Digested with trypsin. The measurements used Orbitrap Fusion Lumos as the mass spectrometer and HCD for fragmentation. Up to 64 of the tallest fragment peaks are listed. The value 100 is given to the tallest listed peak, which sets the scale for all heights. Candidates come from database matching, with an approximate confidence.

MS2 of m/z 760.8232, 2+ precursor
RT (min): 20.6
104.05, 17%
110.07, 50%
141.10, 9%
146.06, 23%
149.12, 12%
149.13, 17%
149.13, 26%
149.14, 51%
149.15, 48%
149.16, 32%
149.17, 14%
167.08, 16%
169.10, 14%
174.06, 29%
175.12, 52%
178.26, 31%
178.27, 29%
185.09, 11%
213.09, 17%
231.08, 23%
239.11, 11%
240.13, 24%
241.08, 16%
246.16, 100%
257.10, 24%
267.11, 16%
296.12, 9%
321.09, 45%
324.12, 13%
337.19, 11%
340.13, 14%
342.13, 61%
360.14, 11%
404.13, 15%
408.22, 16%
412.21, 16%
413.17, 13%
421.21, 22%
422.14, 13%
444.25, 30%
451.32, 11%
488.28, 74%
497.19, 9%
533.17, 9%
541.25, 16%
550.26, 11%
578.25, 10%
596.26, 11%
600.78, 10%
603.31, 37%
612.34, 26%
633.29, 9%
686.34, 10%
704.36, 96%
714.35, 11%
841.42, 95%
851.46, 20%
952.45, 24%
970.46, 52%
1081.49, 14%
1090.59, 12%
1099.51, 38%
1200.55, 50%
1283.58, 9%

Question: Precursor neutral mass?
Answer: 1519.632 Da, which is the difference m/z − 1.00728 multiplied by 2.

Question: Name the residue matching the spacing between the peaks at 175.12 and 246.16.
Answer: The step is 71.04; alanine (A) has residue mass 71.04 and matches it.

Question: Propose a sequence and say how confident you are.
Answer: {"(ac)-MM(ox)TEEHTDLEAR": 0.95}

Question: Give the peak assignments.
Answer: 246.16 y2; 704.36 y6; 841.42 y7; 488.28 y4; 342.13 internal-TEE-H2O; 175.12 y1; 970.46 y8; 1200.55 y10; 110.07 imm. H; 321.09 b2; 1099.51 y9; 603.31 y5; 174.06 b1; 952.45 y8-H2O; 257.10 b2-CH4SO; 146.06 a1; 421.21 y7²⁺; 104.05 imm. M; 412.21 y7-H2O²⁺; 267.11 internal-EH; 541.25 y9-H2O²⁺; 404.13 b3-H2O; 1081.49 y9-H2O; 422.14 b3; 550.26 y9²⁺; 360.14 internal-TEE; 239.11 internal-HT; 600.78 y10²⁺; 686.34 y6-H2O; 533.17 b4-H2O

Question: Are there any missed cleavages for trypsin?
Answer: Count: 0.

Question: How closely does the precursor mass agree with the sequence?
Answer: The calculated m/z equals 760.8214; accordingly, the error equals +2.3 ppm.